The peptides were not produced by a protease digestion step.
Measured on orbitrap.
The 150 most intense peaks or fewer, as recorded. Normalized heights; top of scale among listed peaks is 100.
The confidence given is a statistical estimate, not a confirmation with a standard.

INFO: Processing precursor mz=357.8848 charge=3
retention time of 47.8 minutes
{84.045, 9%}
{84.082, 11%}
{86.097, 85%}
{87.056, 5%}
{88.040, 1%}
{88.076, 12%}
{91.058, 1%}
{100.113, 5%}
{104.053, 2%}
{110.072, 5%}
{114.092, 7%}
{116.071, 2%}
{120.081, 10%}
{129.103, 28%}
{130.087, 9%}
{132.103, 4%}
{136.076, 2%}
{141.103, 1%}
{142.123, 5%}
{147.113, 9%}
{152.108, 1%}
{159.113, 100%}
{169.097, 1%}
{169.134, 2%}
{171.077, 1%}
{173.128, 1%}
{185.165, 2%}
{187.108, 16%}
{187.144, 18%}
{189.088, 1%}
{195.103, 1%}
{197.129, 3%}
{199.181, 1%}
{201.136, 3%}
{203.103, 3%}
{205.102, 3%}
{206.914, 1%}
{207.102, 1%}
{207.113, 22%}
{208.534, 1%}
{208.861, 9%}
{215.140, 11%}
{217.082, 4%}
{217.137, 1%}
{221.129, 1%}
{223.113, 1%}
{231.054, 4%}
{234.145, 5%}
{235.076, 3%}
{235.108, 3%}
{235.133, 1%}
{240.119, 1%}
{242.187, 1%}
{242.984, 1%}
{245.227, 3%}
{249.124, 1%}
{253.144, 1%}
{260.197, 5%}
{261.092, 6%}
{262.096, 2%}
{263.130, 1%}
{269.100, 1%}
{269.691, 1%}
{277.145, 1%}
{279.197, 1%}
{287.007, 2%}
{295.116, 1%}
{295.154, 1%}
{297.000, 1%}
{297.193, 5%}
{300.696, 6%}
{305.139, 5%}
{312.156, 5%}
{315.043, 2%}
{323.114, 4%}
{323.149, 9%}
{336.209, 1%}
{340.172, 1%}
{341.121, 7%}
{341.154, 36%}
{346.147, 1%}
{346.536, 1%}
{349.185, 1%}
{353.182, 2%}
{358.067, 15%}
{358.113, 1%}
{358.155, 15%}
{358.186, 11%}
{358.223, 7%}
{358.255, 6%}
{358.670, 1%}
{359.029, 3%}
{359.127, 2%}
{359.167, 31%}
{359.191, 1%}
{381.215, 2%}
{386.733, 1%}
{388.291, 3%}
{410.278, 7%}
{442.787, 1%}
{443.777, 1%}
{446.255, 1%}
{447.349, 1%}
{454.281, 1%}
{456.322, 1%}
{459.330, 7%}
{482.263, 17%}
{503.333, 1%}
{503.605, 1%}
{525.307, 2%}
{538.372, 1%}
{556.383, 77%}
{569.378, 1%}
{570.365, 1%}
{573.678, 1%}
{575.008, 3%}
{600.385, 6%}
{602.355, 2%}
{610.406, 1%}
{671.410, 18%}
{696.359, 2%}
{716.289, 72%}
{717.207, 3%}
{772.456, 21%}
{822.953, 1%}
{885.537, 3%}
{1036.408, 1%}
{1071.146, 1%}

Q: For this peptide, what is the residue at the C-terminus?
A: Lysine (K)

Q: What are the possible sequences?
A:
#1 SVLTDPAKLK	99%

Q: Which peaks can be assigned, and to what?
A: {"147.113": "y1", "260.197": "y2", "388.291": "y3", "459.330": "y4", "556.383": "y5", "671.410": "y6", "336.209": "y6 2+", "772.456": "y7", "386.733": "y7 2+", "885.537": "y8", "187.108": "b2", "129.103": "y1-H2O", "130.087": "y1-NH3", "242.187": "y2-H2O", "169.097": "b2-H2O", "159.113": "a2", "187.144": "LT-CO internal", "189.088": "TD-CO internal", "197.129": "LT-H2O internal", "215.140": "LT internal", "217.082": "TD internal", "297.193": "PAK internal", "410.278": "PAKL internal", "84.082": "K-NH3 immonium", "86.097": "L/I immonium", "88.040": "D immonium"}

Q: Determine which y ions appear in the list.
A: y1, y2, y3, y4, y5, y6, y7 and y8.